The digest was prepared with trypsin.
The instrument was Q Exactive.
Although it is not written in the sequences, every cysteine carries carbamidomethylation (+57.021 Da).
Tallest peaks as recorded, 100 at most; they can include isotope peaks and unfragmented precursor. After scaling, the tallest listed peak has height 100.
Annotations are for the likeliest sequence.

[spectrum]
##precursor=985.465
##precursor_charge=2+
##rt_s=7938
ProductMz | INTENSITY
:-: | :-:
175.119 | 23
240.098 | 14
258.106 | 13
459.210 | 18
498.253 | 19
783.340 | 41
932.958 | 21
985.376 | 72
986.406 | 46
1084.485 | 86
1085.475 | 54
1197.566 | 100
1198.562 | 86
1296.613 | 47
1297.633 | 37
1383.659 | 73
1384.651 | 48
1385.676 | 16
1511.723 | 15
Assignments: 1197.566 is y10 | 1084.485 is y9 | 1198.562 is y10 iso1 | 1383.659 is y12 | 1384.651 is y12 iso1 | 1296.613 is y11 | 783.340 is y6 | 175.119 is y1 | 459.210 is b4 | 1511.723 is y13
Proposed peptide: TDIEQSVIVSDYAQMDR - probable
PTMs: none; Molecular formula: C82H132N22O32S; Intensity explained: 65%; Bond coverage: 7 of 16; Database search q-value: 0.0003; Measured neutral mass: 1968.915 Da; Order not shown by the fragments: T1-E4, V9-D11, Y12-D16